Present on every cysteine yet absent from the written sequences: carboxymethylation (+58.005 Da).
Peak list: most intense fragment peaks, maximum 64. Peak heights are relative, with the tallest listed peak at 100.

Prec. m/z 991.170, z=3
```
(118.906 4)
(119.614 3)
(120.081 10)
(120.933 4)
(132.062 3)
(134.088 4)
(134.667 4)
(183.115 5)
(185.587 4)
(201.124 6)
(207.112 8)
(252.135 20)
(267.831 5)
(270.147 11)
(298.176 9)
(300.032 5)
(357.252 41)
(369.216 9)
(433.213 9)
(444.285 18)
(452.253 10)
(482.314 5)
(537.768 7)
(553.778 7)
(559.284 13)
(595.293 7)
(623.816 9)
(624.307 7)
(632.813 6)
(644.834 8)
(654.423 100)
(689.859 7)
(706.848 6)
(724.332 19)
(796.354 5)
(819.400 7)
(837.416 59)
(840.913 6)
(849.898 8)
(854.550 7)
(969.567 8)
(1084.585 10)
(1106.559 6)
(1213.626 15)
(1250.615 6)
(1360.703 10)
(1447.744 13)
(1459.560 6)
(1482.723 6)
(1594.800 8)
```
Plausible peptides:
1) [+27.9949]-HKSDVEIPATVTAFSFEDDTVPLSPLK, probability 0.80
2) HKS[+27.9949]DVEIPATVTAFSFEDDTVPLSPLK, probability 0.05
Localization is not certain.
Protein: Gamma-adducin (ADD3, Q9UEY8) | Position in protein: 400-426 | Neutral mass: 2970.488 Da
Peak assignments (first sequence): 120.081 -> imm. F | 183.115 -> internal-TV-H2O | 201.124 -> internal-TV | 252.135 -> internal-PAT-H2O | 270.147 -> internal-PAT | 298.176 -> internal-TVP | 357.252 -> y3 | 369.216 -> internal-PATV | 444.285 -> y4 | 553.778 -> b10^2+ | 595.293 -> b5 | 644.834 -> b12-H2O^2+ | 654.423 -> y6 | 724.332 -> b6 | 819.400 -> b7-H2O | 837.416 -> b7 | 854.550 -> y8 | 969.567 -> y9 | 1084.585 -> y10 | 1106.559 -> b10 | 1213.626 -> y11 | 1360.703 -> y12 | 1447.744 -> y13 | 1594.800 -> y14

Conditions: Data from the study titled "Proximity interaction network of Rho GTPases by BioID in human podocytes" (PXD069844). The sample was obtained from Homo sapiens. Conditions of this sample: material: immortalized podocytes, streptavidin pulldown; treatment: BioID bait Rac1; genotype: nucleotide-free mutant. Protein cleavage by trypsin. The mass spectrometer used for acquisition was Orbitrap Fusion.